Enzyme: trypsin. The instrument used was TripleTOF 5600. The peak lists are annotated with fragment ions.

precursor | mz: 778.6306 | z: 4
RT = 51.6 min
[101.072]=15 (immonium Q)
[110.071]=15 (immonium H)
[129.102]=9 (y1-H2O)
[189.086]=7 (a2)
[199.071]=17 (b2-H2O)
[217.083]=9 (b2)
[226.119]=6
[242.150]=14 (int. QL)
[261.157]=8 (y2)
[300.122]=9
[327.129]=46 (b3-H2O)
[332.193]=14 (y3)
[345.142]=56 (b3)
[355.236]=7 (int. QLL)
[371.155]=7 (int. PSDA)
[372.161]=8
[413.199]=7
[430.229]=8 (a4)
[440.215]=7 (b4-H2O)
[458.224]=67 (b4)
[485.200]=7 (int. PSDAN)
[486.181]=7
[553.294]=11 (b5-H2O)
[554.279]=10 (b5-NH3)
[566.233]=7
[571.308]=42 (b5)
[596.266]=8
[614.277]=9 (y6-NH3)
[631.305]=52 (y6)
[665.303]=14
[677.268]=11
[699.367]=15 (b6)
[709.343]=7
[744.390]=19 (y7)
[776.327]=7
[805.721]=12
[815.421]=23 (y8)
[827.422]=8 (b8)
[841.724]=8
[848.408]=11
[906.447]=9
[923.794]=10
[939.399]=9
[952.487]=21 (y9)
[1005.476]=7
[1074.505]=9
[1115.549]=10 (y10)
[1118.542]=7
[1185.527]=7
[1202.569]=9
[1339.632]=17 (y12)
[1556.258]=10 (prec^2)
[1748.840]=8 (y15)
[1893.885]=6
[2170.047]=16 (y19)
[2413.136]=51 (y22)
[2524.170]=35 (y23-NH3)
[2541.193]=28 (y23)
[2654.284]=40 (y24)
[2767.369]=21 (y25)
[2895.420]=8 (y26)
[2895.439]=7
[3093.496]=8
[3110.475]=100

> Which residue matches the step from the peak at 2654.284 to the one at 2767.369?
The distance between the peaks is 113.085, which fits the residue mass of leucine or isoleucine (L/I), 113.084.

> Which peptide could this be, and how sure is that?
#1 DTQLLQGADGQHVYFVHSYHALPSDANK	very high

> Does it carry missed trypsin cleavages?
None present.

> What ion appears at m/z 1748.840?
m/z 1748.840 is labelled y15, which refers to the last 15 residues (YFVHSYHALPSDANK), charge 1+.

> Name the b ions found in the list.
b2, b3, b4, b5, b6 and b8.

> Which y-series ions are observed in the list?
y2, y3, y6, y7, y8, y9, y10, y12, y15, y19, y22, y23, y24, y25 and y26.